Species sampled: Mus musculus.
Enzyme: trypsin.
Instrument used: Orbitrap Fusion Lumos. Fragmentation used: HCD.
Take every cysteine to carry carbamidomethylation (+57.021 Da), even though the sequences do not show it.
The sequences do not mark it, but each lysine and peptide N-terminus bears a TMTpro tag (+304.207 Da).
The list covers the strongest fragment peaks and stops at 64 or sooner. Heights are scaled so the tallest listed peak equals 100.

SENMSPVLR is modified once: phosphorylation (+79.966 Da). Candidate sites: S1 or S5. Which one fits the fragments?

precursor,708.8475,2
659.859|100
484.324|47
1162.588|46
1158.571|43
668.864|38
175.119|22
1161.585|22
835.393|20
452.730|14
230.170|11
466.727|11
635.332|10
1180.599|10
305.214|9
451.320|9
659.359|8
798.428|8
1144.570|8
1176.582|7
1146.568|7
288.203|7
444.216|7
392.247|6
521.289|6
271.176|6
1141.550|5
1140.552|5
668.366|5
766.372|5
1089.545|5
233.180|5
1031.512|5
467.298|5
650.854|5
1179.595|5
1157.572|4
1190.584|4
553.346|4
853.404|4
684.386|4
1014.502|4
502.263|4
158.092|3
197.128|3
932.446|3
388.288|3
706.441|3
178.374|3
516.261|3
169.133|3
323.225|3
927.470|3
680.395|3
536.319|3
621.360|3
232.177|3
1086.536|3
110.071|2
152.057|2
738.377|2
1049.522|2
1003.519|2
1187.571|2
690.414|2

Modification site S5, peptide SENMS(ph)PVLR. The signal assigned to b1 at 392.247, b2 at 521.289 and b3 at 635.332 is compatible with S5 and not with S1.

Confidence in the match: 0.99
Peak labels: y1-NH3 (158.092), int PV-CO (169.133), y1 (175.119), int PV (197.128), y2-NH3 (271.176), y2 (288.203), intact tag (305.214), b1 (392.247), y4-NH3 (467.298), y4 (484.324), b2 (521.289), y5-H3PO4 (553.346), b3 (635.332), parent-H3PO4²⁺ (659.859), y6-H3PO4 (684.386), a4 (738.377), b4 (766.372), y7-H3PO4 (798.428), b5-H3PO4 (835.393), y8-H3PO4 (927.470), b6-H3PO4 (932.446), b7-H3PO4 (1031.512)